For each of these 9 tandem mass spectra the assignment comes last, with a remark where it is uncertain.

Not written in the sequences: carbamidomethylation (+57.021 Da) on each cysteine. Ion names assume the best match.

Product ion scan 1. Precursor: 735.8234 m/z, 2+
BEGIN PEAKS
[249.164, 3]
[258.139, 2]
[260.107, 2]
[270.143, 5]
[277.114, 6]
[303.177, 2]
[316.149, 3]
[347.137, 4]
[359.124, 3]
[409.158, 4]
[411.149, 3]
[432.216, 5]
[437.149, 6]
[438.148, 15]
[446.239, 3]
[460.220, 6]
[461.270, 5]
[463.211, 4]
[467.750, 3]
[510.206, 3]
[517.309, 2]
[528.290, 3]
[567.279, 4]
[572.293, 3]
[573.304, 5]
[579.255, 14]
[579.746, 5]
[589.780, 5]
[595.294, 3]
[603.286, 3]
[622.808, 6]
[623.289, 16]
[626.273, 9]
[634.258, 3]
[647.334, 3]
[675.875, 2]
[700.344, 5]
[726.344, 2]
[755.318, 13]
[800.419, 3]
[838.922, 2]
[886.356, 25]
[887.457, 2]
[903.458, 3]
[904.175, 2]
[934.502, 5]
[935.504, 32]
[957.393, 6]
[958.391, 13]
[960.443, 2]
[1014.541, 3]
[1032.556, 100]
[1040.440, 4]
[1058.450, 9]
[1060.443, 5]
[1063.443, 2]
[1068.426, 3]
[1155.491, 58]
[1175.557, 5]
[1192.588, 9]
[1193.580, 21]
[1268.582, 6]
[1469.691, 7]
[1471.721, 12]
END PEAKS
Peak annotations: y2 = 303.177; y3 = 463.211; y4 = 626.273; y5 = 755.318; y6 = 886.356; y7 = 957.393; y8 = 1058.450; y9 = 1155.491; y10 = 1268.582; b3 = 316.149; y8-H2O = 1040.440; b6-H2O = 567.279; int PTA = 270.143
Ranking:
  SDLPTAMEYCQR: 99%
Chemical formula: C60H95N17O22S2

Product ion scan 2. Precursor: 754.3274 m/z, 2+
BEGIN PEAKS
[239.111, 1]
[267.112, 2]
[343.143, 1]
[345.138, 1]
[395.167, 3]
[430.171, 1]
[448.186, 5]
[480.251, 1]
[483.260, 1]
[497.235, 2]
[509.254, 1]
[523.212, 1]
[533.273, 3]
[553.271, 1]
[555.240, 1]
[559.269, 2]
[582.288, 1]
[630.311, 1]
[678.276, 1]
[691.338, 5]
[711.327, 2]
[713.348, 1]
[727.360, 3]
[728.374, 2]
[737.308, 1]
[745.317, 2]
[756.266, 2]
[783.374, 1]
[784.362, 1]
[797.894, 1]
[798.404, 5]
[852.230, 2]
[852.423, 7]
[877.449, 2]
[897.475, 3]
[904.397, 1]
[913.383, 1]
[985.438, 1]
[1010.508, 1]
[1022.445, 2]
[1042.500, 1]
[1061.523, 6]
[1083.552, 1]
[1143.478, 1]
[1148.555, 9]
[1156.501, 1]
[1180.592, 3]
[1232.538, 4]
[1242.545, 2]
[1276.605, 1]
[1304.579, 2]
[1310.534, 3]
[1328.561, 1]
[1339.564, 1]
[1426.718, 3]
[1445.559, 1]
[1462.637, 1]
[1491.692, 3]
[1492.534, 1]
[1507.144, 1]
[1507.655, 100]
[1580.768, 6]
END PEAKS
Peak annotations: y4 = 523.212; y7 = 913.383; b2 = 267.112; b4 = 395.167; b9 = 985.438; y7-H2O^2+ = 448.186; a2 = 239.111; precursor-H2O^2+ = 745.317; precursor = 1507.655
Ranking:
  HEGAISFQDCDTK: 90%
Chemical formula: C62H94N18O24S

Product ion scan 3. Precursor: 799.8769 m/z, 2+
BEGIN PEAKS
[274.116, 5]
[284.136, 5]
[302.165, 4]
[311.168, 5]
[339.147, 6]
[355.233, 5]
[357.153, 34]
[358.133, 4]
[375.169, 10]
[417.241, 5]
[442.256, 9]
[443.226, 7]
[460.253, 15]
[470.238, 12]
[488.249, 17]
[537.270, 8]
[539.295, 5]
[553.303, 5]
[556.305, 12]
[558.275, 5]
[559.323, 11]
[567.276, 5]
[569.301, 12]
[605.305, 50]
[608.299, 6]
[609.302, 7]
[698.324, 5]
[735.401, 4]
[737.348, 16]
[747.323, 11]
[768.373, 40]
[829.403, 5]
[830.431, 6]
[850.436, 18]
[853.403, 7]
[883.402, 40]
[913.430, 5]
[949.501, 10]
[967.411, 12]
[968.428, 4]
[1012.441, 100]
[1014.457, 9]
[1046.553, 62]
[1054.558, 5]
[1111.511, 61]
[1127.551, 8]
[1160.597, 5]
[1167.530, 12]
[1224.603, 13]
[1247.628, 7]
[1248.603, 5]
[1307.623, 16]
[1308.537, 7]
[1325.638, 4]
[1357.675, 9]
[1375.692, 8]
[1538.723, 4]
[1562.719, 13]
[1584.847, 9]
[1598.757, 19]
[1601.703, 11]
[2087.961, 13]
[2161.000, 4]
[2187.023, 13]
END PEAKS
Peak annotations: y3 = 417.241; y5 = 605.305; y6 = 768.373; y7 = 883.402; y8 = 1012.441; y9 = 1111.511; y10 = 1224.603; y11 = 1325.638; b2 = 274.116; b3 = 375.169; b4 = 488.249; y11-H2O = 1307.623; y12-NH3^2+ = 698.324; b3-H2O = 357.153; b4-H2O = 470.238; b5-H2O = 569.301; a4 = 460.253; precursor = 1598.757
Ranking:
  WSTLVEDYGMELR: 99%
Chemical formula: C71H107N17O23S

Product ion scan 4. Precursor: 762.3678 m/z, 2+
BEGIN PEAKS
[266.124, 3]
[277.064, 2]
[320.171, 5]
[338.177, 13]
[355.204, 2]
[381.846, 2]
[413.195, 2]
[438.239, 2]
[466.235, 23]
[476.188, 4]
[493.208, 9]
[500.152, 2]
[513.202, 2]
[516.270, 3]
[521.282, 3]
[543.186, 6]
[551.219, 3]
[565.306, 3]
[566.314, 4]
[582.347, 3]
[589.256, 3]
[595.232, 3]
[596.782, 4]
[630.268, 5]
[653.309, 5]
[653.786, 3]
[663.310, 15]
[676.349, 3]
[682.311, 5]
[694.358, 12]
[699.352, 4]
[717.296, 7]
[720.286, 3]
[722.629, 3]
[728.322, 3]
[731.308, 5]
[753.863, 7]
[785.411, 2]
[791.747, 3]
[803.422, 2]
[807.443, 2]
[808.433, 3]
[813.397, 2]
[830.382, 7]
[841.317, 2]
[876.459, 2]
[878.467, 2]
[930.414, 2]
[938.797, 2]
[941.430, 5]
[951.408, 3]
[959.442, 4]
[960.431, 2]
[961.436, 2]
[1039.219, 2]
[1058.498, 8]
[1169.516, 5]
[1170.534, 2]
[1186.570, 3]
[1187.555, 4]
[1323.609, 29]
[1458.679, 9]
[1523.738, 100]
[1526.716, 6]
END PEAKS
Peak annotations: y4 = 493.208; y5 = 630.268; y6 = 717.296; y7 = 830.382; y8 = 959.442; y9 = 1058.498; y10 = 1186.570; y11 = 1323.609; b3 = 338.177; b4 = 466.235; b5 = 565.306; b6 = 694.358; b7 = 807.443; b9^2+ = 516.270; b11^2+ = 653.786; y4-NH3 = 476.188; y8-H2O = 941.430; y10-NH3 = 1169.516; y11-H2O^2+ = 653.309; b3-H2O = 320.171; b6-H2O = 676.349; b8-H2O = 876.459; precursor-NH3^2+ = 753.863; precursor = 1523.738; int HQ = 266.124
Ranking:
  SLHQVEISHCDAK: 99%
Chemical formula: C63H102N20O22S

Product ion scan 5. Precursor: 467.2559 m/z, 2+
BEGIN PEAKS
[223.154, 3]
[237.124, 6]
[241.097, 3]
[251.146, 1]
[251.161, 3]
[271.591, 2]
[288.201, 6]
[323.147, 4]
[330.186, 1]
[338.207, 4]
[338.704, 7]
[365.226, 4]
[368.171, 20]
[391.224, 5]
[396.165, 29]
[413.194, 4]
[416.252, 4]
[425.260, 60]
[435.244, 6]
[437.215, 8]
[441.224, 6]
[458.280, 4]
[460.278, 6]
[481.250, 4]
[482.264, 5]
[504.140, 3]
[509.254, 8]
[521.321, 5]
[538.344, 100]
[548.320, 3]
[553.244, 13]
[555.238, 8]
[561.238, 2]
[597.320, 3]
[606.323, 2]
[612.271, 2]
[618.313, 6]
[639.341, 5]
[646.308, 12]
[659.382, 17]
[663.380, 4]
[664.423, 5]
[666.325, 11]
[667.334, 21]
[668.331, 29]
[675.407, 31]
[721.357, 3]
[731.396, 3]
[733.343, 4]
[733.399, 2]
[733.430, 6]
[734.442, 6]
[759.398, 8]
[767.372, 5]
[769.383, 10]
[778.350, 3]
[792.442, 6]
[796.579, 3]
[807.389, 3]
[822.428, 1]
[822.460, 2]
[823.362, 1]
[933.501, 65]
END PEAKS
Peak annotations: y2 = 288.201; y3 = 425.260; y4 = 538.344; y5 = 675.407; y5^2+ = 338.207; y6 = 822.460; b3 = 396.165; b4 = 509.254; b5 = 646.308; b6 = 759.398; y4-NH3 = 521.321; b2-H2O = 241.097; a3 = 368.171; a5 = 618.313; a6 = 731.396; precursor = 933.501
Ranking:
  (pyro)-QFHLHLR: 65%
  (pyro)-QHFLHLR: 10%
  another sequence or form: 25%

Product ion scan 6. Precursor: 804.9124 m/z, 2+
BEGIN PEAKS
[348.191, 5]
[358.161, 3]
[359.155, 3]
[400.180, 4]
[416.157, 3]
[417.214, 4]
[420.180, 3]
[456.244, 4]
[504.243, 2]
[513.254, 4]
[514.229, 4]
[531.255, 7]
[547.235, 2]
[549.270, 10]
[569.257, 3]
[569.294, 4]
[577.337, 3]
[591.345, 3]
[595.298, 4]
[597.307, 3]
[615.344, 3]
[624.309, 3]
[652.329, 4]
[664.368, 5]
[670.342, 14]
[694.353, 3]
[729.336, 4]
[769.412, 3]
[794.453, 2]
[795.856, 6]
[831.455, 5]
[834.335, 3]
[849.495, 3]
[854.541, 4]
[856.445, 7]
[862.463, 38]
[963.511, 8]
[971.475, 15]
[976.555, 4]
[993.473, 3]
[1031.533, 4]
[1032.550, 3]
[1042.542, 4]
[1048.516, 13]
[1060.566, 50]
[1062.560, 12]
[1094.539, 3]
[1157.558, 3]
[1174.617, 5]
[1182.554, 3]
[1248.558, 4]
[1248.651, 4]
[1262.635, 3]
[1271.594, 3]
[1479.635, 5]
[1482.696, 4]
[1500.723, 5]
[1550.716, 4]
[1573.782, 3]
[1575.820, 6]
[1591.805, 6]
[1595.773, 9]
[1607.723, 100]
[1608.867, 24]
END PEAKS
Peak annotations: y4 = 595.298; y7 = 862.463; y8 = 963.511; y9 = 1060.566; y10 = 1174.617; b3 = 348.191; b5 = 549.270; b4-H2O = 417.214; b5-H2O = 531.255
Ranking:
  VFTSNPTPAVLCFR: 90%
Chemical formula: C73H113N19O20S

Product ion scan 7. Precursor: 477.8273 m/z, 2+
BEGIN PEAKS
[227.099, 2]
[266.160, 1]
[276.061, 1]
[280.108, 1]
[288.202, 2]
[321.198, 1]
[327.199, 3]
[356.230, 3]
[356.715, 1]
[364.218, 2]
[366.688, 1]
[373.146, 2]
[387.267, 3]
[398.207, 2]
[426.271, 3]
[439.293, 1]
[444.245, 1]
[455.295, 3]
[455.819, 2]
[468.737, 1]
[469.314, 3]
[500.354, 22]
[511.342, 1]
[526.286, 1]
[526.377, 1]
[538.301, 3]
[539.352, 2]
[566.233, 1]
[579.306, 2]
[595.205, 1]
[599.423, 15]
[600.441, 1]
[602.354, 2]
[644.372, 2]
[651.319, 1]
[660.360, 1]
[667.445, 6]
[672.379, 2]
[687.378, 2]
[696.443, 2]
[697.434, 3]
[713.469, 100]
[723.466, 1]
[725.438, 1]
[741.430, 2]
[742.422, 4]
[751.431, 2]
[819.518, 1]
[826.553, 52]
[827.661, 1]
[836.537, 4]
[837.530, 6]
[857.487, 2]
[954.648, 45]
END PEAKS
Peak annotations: y2 = 288.202; y3 = 387.267; y4 = 500.354; y5 = 599.423; y6 = 713.469; y7 = 826.553; b3 = 356.230; b4 = 455.295; b6 = 667.445; y6-NH3 = 696.443; precursor-NH3^2+ = 469.314; precursor = 954.648; int INV = 327.199; int NVIV = 426.271
Ranking:
  KINVIVLR: 99%
Chemical formula: C44H83N13O10

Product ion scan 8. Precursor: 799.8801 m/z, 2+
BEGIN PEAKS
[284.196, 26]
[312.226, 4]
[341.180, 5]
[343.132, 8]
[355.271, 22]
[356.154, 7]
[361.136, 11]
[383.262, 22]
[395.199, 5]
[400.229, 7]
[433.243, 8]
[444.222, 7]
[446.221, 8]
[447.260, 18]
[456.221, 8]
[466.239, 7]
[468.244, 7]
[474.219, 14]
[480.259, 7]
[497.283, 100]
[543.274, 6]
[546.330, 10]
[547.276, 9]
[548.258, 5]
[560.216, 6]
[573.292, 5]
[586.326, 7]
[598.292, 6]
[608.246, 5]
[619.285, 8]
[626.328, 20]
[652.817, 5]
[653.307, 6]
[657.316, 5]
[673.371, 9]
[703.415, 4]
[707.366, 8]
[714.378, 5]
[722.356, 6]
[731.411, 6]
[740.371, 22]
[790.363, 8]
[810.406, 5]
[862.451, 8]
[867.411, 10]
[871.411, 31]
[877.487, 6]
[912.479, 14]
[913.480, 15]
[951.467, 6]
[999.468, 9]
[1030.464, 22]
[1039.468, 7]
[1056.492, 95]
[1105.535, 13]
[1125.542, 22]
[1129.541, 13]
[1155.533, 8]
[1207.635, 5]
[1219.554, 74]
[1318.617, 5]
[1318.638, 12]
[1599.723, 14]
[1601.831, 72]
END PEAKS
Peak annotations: y5 = 547.276; y10 = 1155.533; b4 = 444.222; b7 = 790.363; y11-NH3^2+ = 619.285; b8-H2O = 871.411; b11-NH3 = 1219.554
Ranking:
  NVMVVSCVYPSSEK: 60%
  another sequence or form: 40%

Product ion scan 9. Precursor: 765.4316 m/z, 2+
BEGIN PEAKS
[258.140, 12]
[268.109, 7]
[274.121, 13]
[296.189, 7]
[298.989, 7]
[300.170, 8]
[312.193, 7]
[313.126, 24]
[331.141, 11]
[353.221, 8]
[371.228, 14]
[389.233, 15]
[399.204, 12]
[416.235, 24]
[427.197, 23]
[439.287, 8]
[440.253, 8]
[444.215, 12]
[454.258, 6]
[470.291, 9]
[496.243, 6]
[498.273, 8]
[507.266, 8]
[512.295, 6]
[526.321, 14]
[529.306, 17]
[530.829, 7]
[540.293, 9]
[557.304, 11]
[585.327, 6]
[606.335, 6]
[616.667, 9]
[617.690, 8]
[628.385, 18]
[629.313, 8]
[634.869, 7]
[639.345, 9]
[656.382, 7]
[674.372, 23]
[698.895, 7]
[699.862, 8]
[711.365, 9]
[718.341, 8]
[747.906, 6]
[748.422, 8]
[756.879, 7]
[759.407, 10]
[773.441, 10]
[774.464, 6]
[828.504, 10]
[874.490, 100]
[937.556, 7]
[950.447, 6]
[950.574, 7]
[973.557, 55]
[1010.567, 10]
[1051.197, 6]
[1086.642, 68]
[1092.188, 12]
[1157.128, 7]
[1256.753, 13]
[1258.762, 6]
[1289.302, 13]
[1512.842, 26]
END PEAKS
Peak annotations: y6 = 674.372; y7 = 773.441; y8 = 874.490; y9 = 973.557; y10 = 1086.642; y12 = 1256.753; b2 = 274.121; b3 = 331.141; b5 = 557.304; b6 = 656.382; y3-H2O = 371.228; b3-H2O = 313.126; a6 = 628.385
Ranking:
  WSGLLVTVGEVLEK: 99%
Chemical formula: C71H116N16O21

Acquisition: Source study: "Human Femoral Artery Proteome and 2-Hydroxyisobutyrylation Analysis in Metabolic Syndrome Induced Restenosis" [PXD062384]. The sample originates from Homo sapiens. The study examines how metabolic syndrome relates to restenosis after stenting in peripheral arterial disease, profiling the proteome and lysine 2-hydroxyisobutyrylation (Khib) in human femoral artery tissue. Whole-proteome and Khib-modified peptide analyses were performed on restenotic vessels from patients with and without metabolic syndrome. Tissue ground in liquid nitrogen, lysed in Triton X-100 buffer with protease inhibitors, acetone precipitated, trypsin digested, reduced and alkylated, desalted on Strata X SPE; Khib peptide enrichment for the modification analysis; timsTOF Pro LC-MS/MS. The protease here was trypsin. These spectra were measured on timsTOF Pro. Fragments with a clear isotope pattern were recalculated as singly charged ions.